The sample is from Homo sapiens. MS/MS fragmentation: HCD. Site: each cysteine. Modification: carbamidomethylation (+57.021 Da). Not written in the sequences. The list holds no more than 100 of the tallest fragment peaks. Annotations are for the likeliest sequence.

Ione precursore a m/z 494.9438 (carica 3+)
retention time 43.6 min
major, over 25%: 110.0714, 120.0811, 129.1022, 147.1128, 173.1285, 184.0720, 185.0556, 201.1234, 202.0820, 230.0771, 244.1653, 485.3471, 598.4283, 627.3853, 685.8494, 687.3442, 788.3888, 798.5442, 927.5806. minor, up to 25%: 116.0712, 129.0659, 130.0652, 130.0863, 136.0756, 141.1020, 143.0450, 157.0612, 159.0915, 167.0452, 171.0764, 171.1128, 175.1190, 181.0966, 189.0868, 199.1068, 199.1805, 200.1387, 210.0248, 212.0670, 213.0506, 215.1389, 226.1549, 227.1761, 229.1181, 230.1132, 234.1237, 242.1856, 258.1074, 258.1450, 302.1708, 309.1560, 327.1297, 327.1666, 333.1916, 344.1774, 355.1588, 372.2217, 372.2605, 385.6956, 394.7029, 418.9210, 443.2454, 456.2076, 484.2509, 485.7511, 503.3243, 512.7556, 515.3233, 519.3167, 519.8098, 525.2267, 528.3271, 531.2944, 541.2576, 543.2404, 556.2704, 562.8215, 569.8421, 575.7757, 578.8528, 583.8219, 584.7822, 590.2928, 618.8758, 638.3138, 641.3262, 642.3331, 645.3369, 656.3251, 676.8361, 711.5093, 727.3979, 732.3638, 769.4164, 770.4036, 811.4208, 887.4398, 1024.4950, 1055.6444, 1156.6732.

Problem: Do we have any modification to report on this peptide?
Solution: No, nothing to report.

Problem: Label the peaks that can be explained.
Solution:
129.1022 y1-H2O
130.0863 y1-NH3
147.1128 y1
202.0820 a2
212.0670 b2-H2O
213.0506 b2-NH3
226.1549 y2-H2O
230.0771 b2
244.1653 y2
309.1560 int. PTQ-H2O
327.1297 b3
327.1666 int. PTQ
372.2605 y3
456.2076 int. PTQE
485.3471 y4
519.3167 y9-H2O++
519.8098 y9-NH3++
528.3271 y9++
543.2404 int. PTQES
569.8421 y10-H2O++
578.8528 y10++
598.4283 y5
656.3251 int. PTQESI
711.5093 y6
798.5442 y7
927.5806 y8
1055.6444 y9

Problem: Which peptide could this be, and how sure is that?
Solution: NDPTQESIILKPK, 99%

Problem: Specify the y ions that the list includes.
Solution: y1, y2, y3, y4, y5, y6, y7, y8, y9 and y10.